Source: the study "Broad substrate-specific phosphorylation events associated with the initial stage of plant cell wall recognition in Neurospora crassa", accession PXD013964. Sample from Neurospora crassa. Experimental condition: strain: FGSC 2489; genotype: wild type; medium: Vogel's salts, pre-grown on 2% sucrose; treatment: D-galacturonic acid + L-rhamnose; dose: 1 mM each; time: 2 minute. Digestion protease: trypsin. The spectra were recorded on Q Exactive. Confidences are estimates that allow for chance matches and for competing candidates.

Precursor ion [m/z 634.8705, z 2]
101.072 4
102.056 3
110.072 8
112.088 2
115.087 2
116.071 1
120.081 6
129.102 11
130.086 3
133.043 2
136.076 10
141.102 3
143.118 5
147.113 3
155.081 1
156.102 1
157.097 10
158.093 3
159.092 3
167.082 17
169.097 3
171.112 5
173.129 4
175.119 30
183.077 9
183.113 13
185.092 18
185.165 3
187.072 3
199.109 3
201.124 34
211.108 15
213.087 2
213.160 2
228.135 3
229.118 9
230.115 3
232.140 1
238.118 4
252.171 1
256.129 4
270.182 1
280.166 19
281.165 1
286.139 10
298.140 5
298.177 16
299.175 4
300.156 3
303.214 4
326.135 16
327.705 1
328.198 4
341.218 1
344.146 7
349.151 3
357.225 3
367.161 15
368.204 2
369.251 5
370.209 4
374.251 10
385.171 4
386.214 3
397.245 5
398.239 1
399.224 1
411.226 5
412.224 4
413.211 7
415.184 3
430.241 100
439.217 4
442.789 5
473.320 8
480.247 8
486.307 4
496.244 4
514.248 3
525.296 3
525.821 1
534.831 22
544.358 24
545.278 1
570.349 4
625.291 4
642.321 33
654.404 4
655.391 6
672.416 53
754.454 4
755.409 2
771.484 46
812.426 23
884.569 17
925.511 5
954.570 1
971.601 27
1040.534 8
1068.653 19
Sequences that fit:
  [+42.0106]-SAPSLVQAVAKR (confidence 0.99)
PTMs: acetylation on the N-terminus | Calculated monoisotopic mass: 1267.7248 Da | Precursor error: +1.3 ppm | Matched intensity: 45% | Bonds covered: 11 of 11 | Protein match: Cytochrome b-c1 complex subunit 7 (qcr7, Q871K1) | Location: 2-13 | Observed mass: 1267.726 Da | Order taken from the database: none
Labelled peaks:
ion	m/z
Q immonium	101.072
a1+	102.056
R-NH3 immonium	112.088
y1-NH3+	158.093
y1+	175.119
b2-H2O+	183.077
internal APS-H2O	238.118
internal APS	256.129
internal PSL-H2O	280.166
b3+	298.140
internal PSL	298.177
y2+	303.214
y6-NH3++	328.198
internal LVQ	341.218
y3-NH3+	357.225
b4-H2O+	367.161
internal QAVA	370.209
y3+	374.251
b4+	385.171
internal PSLV	397.245
internal VQAV	398.239
y8++	442.789
y4+	473.320
b5-H2O+	480.247
y9++	486.307
y10-H2O++	525.821
y10++	534.831
y5+	544.358
y11++	570.349
y6-NH3+	655.391
y6+	672.416
y7-NH3+	754.454
y7+	771.484
y8+	884.569
y9-NH3+	954.570
y9+	971.601
y10+	1068.653